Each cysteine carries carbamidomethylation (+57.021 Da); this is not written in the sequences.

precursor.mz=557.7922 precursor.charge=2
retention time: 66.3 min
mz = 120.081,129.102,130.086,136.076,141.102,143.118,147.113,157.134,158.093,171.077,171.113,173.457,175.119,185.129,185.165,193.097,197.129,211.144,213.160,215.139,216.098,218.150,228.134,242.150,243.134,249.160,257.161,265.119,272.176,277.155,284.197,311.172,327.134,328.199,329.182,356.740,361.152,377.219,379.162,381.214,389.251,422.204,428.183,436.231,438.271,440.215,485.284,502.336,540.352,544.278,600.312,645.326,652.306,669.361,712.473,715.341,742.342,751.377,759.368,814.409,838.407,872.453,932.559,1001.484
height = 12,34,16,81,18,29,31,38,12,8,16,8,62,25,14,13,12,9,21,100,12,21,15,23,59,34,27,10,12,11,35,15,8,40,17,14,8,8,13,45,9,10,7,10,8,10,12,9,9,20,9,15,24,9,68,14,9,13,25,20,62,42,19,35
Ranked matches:
1. IELNTYYAK - very strong
Modified residues: none | Monoisotopic mass: 1113.5706 Da | Error: -0.7 ppm | Matched intensity: 38% | Backbone bonds with an ion: 7 of 8 | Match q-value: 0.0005 | Protein match: Uncharacterized protein (HMPREF0397_0411, D5RB26) | Residues: 32-40 | Organism: Fusobacterium nucleatum | Neutral mass: 1113.570 Da | Order taken from the database: I1-E2
Labelled peaks: y1-H2O at 129.102; y1-NH3 at 130.086; imm(Y) at 136.076; y1 at 147.113; a2 at 215.139; y2 at 218.150; b2 at 243.134; LNT-H2O internal at 311.172; LNT internal at 329.182; NTY-H2O internal at 361.152; NTY internal at 379.162; y3 at 381.214; TYY internal at 428.183; y4 at 544.278; y5 at 645.326; y6-NH3 at 742.342; y6 at 759.368; y7 at 872.453

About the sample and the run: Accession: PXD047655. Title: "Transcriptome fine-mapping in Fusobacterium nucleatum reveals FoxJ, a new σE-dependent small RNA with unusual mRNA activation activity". Derived from Fusobacterium nucleatum subsp. nucleatum ATCC 23726. The protease here was trypsin. Fragment spectra were generated by HCD and measured on Orbitrap Fusion.